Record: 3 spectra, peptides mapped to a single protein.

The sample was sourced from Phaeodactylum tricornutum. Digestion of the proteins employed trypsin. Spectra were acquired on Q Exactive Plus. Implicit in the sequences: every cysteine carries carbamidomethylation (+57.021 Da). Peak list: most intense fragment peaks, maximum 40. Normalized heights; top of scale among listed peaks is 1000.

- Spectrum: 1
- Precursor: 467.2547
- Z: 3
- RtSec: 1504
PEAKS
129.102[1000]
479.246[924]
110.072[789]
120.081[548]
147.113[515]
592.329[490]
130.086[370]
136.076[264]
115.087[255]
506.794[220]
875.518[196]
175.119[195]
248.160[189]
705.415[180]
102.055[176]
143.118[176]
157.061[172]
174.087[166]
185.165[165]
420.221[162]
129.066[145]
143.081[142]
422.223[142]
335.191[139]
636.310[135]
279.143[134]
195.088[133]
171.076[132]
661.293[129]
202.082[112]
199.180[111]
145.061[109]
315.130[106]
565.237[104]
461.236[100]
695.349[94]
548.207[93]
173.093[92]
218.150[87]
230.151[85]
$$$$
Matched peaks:
147.113,y1 +K
248.160,y2 +T
335.191,y3 +S
422.223,y4 +S
479.246,y5 +G
592.329,y6 +L
705.415,y7 +L
875.518,y9 +GI
506.794,y10++ +H
202.082,b2 +NS
695.349,b7
129.102,y1-H2O
130.086,y1-NH3
230.151,y2-H2O
461.236,y5-H2O
565.237,b6-NH3
174.087,a2
145.061,internal GS
195.088,internal HG
110.072,imm. H
Candidate peptides: {"NSSVHGILLGSSTK": 0.99}

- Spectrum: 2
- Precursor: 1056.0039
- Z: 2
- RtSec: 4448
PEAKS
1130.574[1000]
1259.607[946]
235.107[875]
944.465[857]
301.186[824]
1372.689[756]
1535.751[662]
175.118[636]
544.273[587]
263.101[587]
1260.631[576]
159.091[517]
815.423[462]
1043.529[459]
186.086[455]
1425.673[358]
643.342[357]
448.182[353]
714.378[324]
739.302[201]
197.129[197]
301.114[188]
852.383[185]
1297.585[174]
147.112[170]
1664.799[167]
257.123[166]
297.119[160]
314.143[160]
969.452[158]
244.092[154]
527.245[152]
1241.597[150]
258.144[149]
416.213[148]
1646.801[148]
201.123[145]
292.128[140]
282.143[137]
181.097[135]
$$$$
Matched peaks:
147.112,y1 +K
301.186,y3 +GP
416.213,y4 +D
544.273,y5 +Q
643.342,y6 +V
714.378,y7 +A
815.423,y8 +T
944.465,y9 +E
1043.529,y10 +V
1130.574,y11 +S
1259.607,y12 +E
1372.689,y13 +L
1535.751,y14 +Y
263.101,b2 +DF
448.182,b4 +GQ
739.302,b6 +QY
852.383,b7 +L
527.245,y5-NH3
1241.597,y12-H2O
1646.801,y15-NH3
235.107,a2
292.128,a3
186.086,internal GQ
244.092,internal QD
257.123,internal QQ
301.114,internal QDG
314.143,internal GQQ
Candidate peptides: {"DFGQQYLESVETAVQDGPK": 0.99}

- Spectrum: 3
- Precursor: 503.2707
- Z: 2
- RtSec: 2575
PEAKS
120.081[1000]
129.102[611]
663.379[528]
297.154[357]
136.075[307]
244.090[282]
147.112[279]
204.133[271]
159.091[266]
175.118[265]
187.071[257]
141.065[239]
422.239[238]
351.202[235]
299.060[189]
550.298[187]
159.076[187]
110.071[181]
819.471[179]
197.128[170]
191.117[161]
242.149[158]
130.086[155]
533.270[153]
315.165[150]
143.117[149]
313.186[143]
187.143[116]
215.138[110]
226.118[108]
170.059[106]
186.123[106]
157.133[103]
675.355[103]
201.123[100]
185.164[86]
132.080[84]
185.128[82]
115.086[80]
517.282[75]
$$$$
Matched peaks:
147.112,y1 +K
204.133,y2 +G
351.202,y3 +F
422.239,y4 +A
550.298,y5 +Q
663.379,y6 +L
819.471,y8 +GV
187.071,b2 +AD
244.090,b3 +G
129.102,y1-H2O
130.086,y1-NH3
186.123,y2-H2O
533.270,y5-NH3
159.076,a2
242.149,internal LQ
313.186,internal LQA
120.081,imm. F
Candidate peptides: {"ADGVLQAFGK": 0.99}

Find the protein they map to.
MPN domain-containing protein (PTTT1_LOCUS38460, A0A8J9X525).

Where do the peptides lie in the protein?
NSSVHGILLGSSTK (10-23), ADGVLQAFGK (112-121), DFGQQYLESVETAVQDGPK (122-140).

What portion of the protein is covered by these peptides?
Coverage by residue: 43 of 181 (24%).